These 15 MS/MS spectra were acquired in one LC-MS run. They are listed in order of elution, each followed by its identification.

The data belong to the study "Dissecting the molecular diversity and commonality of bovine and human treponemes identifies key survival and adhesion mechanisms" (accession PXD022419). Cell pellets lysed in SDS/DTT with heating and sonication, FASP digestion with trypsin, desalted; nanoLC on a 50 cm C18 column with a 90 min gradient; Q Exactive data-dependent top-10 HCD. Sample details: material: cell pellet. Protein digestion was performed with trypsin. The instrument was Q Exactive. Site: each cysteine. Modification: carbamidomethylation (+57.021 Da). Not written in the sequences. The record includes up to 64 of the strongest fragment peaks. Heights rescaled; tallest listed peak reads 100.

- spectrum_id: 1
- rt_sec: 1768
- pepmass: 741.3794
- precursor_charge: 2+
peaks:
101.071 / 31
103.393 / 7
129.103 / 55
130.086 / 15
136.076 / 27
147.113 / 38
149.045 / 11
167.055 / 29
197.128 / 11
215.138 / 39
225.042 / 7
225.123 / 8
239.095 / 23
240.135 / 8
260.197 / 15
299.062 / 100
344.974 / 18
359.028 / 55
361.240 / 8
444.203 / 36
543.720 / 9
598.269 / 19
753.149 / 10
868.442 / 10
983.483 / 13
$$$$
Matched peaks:
101.071	imm(Q)
129.103	y1-18
130.086	y1-17
136.076	imm(Y)
147.113	y1
215.138	a2
225.123	b2-18
260.197	y2
361.240	y3
868.442	y7
Likeliest peptide: ELQKDTNEYTLK
How sure: fairly high
Competing matches: none

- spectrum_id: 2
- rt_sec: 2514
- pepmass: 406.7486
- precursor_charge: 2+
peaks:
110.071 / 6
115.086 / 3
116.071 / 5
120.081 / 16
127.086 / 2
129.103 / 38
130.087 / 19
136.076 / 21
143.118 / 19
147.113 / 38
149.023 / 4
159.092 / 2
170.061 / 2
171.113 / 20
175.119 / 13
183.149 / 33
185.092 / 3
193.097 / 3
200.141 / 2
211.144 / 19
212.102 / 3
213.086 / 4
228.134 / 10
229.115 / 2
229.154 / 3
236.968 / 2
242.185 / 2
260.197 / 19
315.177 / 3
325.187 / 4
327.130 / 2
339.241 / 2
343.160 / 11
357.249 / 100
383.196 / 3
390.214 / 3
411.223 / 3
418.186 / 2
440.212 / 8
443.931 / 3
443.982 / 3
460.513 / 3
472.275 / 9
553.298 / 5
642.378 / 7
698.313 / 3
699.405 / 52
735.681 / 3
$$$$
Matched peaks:
129.103	y1-18
130.087	y1-17
143.118	a2
147.113	y1
171.113	b2
183.149	int PL-28
185.092	int DP-28
200.141	a3
211.144	int PL
213.086	int DP
228.134	b3
242.185	y2-18
260.197	y2
339.241	y3-18
343.160	int GGID
357.249	y3
472.275	y4
553.298	b6
642.378	y6
699.405	y7
Likeliest peptide: LGGIDPLK
How sure: high
Competing matches: none

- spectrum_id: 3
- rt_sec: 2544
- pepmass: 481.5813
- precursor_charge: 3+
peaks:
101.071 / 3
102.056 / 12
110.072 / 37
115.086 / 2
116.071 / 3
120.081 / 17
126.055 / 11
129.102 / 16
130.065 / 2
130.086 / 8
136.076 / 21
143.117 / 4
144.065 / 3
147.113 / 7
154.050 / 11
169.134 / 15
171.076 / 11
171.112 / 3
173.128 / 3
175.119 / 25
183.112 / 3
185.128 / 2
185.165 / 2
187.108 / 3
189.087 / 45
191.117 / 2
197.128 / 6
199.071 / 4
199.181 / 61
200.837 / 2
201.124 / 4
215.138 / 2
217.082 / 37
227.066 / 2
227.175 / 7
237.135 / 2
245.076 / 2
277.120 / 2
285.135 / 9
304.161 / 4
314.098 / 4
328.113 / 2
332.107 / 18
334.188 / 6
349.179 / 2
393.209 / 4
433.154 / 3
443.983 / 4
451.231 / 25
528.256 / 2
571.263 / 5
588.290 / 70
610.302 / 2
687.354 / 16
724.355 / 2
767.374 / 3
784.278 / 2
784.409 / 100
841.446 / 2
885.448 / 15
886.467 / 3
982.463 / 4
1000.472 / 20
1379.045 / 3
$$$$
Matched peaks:
102.056	imm(E)
110.072	imm(H)
120.081	imm(F)
169.134	int PV-28
173.128	int LS-28
175.119	y1
183.112	int LS-18
189.087	int SE-28
197.128	int PV
199.071	int SE-18
199.181	a2
201.124	int LS
217.082	int SE
227.066	int ED-18
227.175	b2
237.135	int VH
245.076	int ED
277.120	int FE
285.135	int HF
304.161	y2
314.098	int SED-18
332.107	int SED
334.188	int PVH
433.154	int SEDT
451.231	y3
571.263	y4-17
588.290	y4
610.302	int PVHFE
687.354	y5
767.374	y6-17
784.409	y6
885.448	y7
982.463	y8-18
1000.472	y8
Likeliest peptide: LLSEDTPVHFER
How sure: high
Competing matches: none

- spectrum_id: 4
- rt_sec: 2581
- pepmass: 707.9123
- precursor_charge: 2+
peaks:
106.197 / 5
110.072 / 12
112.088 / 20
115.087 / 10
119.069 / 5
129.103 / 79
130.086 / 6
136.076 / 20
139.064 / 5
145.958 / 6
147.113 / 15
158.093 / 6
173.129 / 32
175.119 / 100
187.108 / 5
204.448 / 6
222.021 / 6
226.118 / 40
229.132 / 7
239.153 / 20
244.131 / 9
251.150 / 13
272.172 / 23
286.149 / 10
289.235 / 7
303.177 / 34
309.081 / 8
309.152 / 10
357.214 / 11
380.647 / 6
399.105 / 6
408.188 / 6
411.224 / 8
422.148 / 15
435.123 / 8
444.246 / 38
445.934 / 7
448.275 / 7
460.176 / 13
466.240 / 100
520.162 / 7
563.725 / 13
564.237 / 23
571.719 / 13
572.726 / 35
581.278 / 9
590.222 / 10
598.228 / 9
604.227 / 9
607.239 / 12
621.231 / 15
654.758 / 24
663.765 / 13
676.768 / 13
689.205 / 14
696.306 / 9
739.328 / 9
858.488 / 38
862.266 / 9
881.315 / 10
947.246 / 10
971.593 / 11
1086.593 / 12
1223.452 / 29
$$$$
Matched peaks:
129.103	y1-18
130.086	y1-17
147.113	y1
173.129	a2
444.246	b4
448.275	y4
858.488	y8
971.593	y9
1086.593	y10
Likeliest peptide: SIKDIPIAETSIK
How sure: fairly high
Competing matches: none

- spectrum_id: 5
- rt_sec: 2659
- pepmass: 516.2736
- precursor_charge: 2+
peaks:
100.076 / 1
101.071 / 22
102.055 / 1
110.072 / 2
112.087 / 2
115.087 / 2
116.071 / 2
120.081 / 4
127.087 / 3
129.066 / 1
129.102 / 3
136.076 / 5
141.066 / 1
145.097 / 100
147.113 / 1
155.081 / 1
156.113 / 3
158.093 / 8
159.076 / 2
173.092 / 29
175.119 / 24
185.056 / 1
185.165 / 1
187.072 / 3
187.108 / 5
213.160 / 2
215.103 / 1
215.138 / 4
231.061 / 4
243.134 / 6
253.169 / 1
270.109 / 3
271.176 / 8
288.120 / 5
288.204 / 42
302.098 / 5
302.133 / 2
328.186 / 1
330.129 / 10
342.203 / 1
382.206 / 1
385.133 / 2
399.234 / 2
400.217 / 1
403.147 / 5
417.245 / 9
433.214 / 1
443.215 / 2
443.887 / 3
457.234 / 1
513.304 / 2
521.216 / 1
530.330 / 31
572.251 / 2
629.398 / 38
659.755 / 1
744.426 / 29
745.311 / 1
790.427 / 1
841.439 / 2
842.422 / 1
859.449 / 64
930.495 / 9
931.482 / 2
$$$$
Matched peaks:
102.055	imm(E)
112.087	imm(R-17)
145.097	a2
155.081	b2-18
158.093	y1-17
159.076	int AD-28
173.092	b2
175.119	y1
185.165	int VL-28
187.072	int AD
187.108	int DV-28
213.160	int VL
215.103	int DV
215.138	int LE-28
231.061	int DD
243.134	int LE
270.109	b3-18
271.176	y2-17
288.120	b3
288.204	y2
302.098	int ADD
328.186	int DVL
330.129	int DDV
342.203	int VLE
385.133	b4-18
399.234	y3-18
400.217	y3-17
403.147	b4
417.245	y3
443.215	int DDVL
457.234	y8-17^2+
513.304	y4-17
530.330	y4
629.398	y5
744.426	y6
841.439	y7-18
842.422	y7-17
859.449	y7
930.495	y8
Likeliest peptide: TADDVLEIR
How sure: high
Competing matches: none

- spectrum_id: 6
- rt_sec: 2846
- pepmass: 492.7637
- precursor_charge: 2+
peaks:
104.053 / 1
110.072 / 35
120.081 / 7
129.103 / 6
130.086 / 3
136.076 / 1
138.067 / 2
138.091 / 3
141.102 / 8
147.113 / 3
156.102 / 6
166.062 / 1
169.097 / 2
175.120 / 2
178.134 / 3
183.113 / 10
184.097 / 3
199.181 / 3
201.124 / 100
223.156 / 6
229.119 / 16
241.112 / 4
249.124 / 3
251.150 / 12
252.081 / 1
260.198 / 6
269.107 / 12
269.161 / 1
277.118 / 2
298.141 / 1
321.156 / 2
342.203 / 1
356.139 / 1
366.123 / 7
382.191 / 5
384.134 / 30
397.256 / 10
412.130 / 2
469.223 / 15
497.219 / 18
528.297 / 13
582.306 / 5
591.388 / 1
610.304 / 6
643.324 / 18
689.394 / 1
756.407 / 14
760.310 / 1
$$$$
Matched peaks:
104.053	imm(M)
110.072	imm(H)
129.103	y1-18
130.086	y1-17
147.113	y1
201.124	a2
223.156	int HL-28
229.119	b2
241.112	int MH-28
251.150	int HL
260.198	y2
269.107	int MH
342.203	b3
382.191	int MHL
384.134	int DMH
397.256	y3
497.219	int IDMH
528.297	y4
643.324	y5
756.407	y6
Likeliest peptide: DLIDMHLK
How sure: high
Competing matches: none

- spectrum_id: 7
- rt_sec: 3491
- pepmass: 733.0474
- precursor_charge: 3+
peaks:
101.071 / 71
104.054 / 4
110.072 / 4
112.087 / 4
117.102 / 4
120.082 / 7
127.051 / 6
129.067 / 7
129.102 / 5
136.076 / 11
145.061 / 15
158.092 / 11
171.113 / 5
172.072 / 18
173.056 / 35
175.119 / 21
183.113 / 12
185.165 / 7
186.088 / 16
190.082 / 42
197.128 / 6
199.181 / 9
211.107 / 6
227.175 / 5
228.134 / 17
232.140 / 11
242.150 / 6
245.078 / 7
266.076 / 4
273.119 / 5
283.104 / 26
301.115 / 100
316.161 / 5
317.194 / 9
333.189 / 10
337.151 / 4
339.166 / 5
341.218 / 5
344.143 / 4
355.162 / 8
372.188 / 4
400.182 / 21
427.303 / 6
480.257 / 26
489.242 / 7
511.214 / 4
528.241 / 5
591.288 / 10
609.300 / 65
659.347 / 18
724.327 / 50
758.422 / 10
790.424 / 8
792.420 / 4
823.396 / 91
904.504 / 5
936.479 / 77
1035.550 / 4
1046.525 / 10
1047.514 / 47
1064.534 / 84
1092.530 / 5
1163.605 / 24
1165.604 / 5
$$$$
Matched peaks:
110.072	imm(H)
112.087	imm(R-17)
136.076	imm(Y)
158.092	y1-17
175.119	y1
199.181	a2
227.175	b2
317.194	y3
489.242	y5
659.347	y7
758.422	y8
1092.530	b9
Likeliest peptide: ILELEEHNNYALVGLGDAAR
How sure: fairly high
Competing matches: none
Likely co-fragmented peptide: DGQVQIVDEFTGR (2+, m/z 732.36): b2 173.056, y2 232.140, b3 301.115, y3 333.189, b4 400.182, y4 480.257, b5 528.241, y5 609.300, y6 724.327, y7 823.396, y8 936.479, y9 1064.534, y10 1163.605

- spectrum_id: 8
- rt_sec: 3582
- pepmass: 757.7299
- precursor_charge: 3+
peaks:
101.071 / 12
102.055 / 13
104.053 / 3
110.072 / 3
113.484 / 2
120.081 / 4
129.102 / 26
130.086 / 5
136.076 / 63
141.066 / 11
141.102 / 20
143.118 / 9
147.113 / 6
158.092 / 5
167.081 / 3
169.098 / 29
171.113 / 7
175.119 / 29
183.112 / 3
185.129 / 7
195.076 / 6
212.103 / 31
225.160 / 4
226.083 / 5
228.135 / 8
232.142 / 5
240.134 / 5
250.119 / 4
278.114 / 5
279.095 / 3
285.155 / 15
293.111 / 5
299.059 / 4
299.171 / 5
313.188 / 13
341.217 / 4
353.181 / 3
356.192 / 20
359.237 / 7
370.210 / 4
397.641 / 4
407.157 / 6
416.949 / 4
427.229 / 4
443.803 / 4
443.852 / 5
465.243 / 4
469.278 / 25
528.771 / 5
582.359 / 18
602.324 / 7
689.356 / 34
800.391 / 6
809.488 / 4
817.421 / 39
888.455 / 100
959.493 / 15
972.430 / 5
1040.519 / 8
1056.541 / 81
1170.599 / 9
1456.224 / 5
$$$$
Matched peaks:
101.071	imm(Q)
102.055	imm(E)
136.076	imm(Y)
141.102	int PA-28
143.118	a2
158.092	y1-17
169.098	int PA
171.113	b2
175.119	y1
185.129	int AI
212.103	int NP
228.135	int VQ
240.134	int PAA
250.119	int NY-28
278.114	int NY
285.155	int GVQ
293.111	int YE
299.171	int VQA
313.188	int QAI
341.217	int IIN
356.192	int GVQA
359.237	y3
407.157	int NYE
469.278	b5
528.771	y10^2+
582.359	b6
602.324	y5
689.356	y6
800.391	y7-17
809.488	b8
817.421	y7
888.455	y8
959.493	y9
1056.541	y10
1170.599	y11
Likeliest peptide: IGVQAIINYENPAAQSNEALR
How sure: high
Competing matches: none

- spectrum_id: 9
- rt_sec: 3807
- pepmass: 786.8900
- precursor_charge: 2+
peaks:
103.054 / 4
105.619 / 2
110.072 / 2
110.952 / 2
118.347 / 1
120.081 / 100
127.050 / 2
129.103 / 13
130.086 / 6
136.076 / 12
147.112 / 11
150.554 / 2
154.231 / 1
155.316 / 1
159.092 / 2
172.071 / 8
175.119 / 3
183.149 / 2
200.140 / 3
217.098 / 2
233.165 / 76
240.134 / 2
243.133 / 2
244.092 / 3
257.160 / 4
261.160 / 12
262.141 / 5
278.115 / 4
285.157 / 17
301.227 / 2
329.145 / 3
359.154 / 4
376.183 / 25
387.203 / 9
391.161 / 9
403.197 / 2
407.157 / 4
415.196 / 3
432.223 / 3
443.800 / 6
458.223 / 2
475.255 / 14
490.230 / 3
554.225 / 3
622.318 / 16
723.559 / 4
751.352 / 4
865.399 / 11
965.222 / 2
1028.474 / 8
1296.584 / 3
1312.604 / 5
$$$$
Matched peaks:
120.081	imm(F)
129.103	y1-18
130.086	y1-17
136.076	imm(Y)
147.112	y1
172.071	int GN
233.165	a2
244.092	int NE
261.160	b2
262.141	y2
278.115	int YN
285.157	int IGN
329.145	int VND
359.154	y3-17
376.183	y3
391.161	int NEF
407.157	int YNE
415.196	b4-17
432.223	b4
458.223	y4-17
475.255	y4
490.230	int NEFV
554.225	int YNEF
622.318	y5
751.352	y6
865.399	y7
1028.474	y8
1312.604	y11
Likeliest peptide: FIGNLYNEFVNDK
How sure: high
Competing matches: none

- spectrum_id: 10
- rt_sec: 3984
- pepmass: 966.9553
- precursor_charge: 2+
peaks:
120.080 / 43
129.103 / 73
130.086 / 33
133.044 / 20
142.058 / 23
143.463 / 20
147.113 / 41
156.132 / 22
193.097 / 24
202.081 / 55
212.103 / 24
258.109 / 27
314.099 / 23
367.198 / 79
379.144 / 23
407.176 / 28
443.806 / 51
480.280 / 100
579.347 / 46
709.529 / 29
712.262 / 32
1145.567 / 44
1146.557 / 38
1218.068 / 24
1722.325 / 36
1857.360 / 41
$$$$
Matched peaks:
120.080	imm(F)
129.103	y1-18
130.086	y1-17
133.044	imm(C(cam))
147.113	y1
202.081	b2
258.109	int ADA
367.198	y3
379.144	int ACF
407.176	int CFV
480.280	y4
579.347	y5
1145.567	y10
Likeliest peptide: NSTDADALSTACFVLGYK
How sure: fairly high
Competing matches: none

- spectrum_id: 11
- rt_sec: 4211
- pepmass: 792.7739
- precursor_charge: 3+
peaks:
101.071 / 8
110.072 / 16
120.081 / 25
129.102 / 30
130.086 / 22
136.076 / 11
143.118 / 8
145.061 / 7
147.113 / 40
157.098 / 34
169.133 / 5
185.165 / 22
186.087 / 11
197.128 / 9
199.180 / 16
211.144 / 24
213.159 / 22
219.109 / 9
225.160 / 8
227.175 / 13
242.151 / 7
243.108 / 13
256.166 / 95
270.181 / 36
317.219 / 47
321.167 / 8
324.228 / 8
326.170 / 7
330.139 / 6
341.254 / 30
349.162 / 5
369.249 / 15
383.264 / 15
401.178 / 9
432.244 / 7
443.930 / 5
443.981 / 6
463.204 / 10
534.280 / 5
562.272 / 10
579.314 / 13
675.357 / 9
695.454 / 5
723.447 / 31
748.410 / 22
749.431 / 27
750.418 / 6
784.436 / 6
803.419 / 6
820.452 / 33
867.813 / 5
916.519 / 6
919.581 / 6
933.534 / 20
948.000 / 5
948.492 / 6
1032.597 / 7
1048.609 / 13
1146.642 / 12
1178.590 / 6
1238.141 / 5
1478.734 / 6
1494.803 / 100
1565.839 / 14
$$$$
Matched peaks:
101.071	imm(Q)
110.072	imm(H)
120.081	imm(F)
129.102	a2
130.086	y1-17
145.061	int SG
147.113	y1
157.098	b2
185.165	int VI-28
186.087	int GQ
199.180	int IL-28
213.159	int VI
227.175	int IL
242.151	int IAG
243.108	int GGQ
256.166	b3
270.181	int GVI
317.219	y3
330.139	int SGGQ
341.254	a4
349.162	int PGGH
369.249	b4
383.264	int GVIL
432.244	y4
463.204	int PGGHN
562.272	int PGGHNV
579.314	y5
749.431	y7
803.419	y8-17
820.452	y8
916.519	y9-17
933.534	y9
948.000	y20^2+
1032.597	y10
1146.642	y11
1494.803	y15
1565.839	y16
Likeliest peptide: VGVILSGGQAPGGHNVIAGLFDGLK
How sure: high
Competing matches: none

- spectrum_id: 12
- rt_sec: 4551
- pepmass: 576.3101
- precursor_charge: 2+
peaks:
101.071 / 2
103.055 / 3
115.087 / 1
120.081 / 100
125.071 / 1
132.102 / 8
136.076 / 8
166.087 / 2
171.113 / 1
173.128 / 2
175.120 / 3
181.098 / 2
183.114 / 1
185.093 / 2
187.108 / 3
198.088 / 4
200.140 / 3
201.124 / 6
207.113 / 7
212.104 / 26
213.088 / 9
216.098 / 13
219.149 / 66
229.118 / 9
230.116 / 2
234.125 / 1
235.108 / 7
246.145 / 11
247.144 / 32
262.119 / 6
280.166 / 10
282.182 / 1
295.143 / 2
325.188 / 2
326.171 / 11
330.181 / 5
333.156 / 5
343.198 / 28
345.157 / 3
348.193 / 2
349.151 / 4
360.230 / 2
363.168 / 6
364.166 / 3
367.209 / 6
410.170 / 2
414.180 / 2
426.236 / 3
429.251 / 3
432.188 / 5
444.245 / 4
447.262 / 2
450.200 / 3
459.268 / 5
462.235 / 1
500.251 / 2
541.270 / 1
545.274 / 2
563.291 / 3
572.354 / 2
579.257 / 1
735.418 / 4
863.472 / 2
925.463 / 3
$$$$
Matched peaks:
120.081	imm(F)
132.102	y1
173.128	int LS-28
183.114	int LS-18
198.088	int NT-18
201.124	int LS
207.113	int SF-28
212.104	int PN
216.098	int NT
219.149	a2
229.118	y2-17
234.125	int FN-28
235.108	int SF
246.145	y2
247.144	b2
262.119	int FN
325.188	y3-18
326.171	y3-17
330.181	int LSF-18
343.198	y3
345.157	int FNT-18
348.193	int LSF
349.151	int SFN
360.230	b3
363.168	int FNT
426.236	y4-18
429.251	b4-18
444.245	y4
447.262	b4
450.200	int SFNT
462.235	int LSFN
Likeliest peptide: FVLSFNTPNL
How sure: high
Competing matches: none
Likely co-fragmented peptide: QMITDYIQYLGNLR (3+, m/z 576.63): y1 175.120, y4 459.268, y5 572.354, y6 735.418, y7 863.472

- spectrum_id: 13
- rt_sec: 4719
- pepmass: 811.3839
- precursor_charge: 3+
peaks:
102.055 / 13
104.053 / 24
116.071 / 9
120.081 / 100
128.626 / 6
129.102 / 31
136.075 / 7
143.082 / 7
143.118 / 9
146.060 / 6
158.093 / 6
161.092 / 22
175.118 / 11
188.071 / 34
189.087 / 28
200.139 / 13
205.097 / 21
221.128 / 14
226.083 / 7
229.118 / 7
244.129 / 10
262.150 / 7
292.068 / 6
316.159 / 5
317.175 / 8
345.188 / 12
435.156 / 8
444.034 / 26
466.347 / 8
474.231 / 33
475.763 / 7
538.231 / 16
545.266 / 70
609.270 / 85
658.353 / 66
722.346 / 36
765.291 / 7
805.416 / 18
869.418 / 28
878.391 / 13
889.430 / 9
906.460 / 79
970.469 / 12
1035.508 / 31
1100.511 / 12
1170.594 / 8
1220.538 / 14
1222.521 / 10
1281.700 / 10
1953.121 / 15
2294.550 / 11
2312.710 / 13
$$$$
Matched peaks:
102.055	imm(E)
104.053	imm(M)
120.081	imm(F)
158.093	y1-17
161.092	a2
175.118	y1
189.087	b2
205.097	y3^2+
229.118	int VE
244.129	int DK
262.150	y2
345.188	y3-64
435.156	b4
474.231	y4-64
538.231	y4
545.266	y5-64
609.270	y5
658.353	y6-64
722.346	y6
805.416	y7-64
869.418	y7
878.391	b8
970.469	y8
1035.508	y9-64
1220.538	b11
Likeliest peptide: TSMDSDKIVENIETFLAEM(+15.99)SR
How sure: high
Competing matches: none

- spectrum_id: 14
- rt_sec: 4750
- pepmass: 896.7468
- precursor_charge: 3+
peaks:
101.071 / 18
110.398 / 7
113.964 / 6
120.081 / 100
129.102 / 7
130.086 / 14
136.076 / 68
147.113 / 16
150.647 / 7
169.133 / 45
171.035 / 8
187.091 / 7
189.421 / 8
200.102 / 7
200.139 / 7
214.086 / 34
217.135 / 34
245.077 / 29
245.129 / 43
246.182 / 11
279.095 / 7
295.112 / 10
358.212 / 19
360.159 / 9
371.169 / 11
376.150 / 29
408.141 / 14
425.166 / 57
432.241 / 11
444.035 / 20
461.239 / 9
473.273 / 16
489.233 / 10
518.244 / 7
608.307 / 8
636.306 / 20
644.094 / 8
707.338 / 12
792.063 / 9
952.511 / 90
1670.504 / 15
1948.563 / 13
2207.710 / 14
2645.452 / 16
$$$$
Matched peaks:
101.071	imm(Q)
120.081	imm(F)
129.102	y1-18
130.086	y1-17
136.076	imm(Y)
147.113	y1
217.135	a2
245.077	int DE
245.129	b2
246.182	y2
279.095	int DY
295.112	int FM(+15.99)
358.212	int PFL
360.159	b3
376.150	int YPD
408.141	int DEY
432.241	y4
489.233	int PDYL
636.306	int PDYLF
707.338	int PFLYDA
952.511	y8
Likeliest peptide: LMDEYPDYLFM(+15.99)SSQPFLYDAVK
How sure: fairly high
Competing matches: none

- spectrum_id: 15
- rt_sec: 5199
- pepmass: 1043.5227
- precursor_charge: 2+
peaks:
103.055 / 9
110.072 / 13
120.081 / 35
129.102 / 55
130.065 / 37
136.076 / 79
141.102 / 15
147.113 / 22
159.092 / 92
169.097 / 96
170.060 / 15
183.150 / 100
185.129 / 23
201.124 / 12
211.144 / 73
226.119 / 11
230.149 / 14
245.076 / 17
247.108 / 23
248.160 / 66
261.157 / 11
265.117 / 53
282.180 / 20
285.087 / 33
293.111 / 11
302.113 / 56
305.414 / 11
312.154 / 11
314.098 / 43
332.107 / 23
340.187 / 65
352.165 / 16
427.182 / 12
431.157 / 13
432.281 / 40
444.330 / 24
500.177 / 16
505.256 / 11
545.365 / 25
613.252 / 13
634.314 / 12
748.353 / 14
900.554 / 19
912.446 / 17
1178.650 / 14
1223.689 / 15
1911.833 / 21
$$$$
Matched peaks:
120.081	imm(F)
129.102	y1-18
136.076	imm(Y)
147.113	y1
159.092	imm(W)
230.149	y2-18
248.160	y2
302.113	b2
314.098	int DES-18
332.107	int DES
431.157	b3
432.281	y4
500.177	b4-18
545.365	y5
900.554	y9
1178.650	y11
Likeliest peptide: WDESLYNMFGANLLAITK
How sure: fairly high
Competing matches: none